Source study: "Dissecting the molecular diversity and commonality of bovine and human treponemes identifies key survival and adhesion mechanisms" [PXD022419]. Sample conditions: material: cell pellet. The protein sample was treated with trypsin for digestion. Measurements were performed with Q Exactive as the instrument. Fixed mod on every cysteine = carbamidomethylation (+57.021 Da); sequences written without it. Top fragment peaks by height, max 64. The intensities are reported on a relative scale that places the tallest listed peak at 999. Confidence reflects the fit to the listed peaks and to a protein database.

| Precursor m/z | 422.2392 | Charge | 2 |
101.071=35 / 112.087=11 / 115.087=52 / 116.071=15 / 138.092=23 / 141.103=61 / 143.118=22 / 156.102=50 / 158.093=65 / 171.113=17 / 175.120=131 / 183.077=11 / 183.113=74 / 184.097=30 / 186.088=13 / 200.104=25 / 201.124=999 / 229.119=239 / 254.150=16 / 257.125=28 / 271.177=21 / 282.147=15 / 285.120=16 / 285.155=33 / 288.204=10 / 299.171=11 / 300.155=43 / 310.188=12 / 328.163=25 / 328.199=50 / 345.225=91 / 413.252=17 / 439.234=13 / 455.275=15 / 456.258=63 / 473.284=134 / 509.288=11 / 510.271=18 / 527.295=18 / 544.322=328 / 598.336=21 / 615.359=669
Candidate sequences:
* DLAAQGLR | 0.99
Modifications: none | Molecular formula: C35H62N12O12 | Calculated mass: 842.4610 Da | Mass error: +3.4 ppm | Share of listed intensity explained: 87% | Backbone bonds with an ion: 6 of 7 | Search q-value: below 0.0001
What each peak is:
y_1 175.12
y_2 288.20
y_3 345.23
y_4 473.28
y_5 544.32
y_6 615.36
b_2 229.12
b_3 300.16
y_1-NH3 158.09
y_2-NH3 271.18
y_3-NH3 328.20
y_4-H2O 455.28
y_4-NH3 456.26
y_5-NH3 527.30
y_6-NH3 598.34
b_3-H2O 282.15
a_2 201.12
internal-GL-CO 143.12
internal-GL 171.11
internal-QG 186.09
internal-AQ 200.10
internal-AQG 257.13
internal-QGL 299.17
internal-AAQG 328.16
imm Q 101.07
imm R-NH3 112.09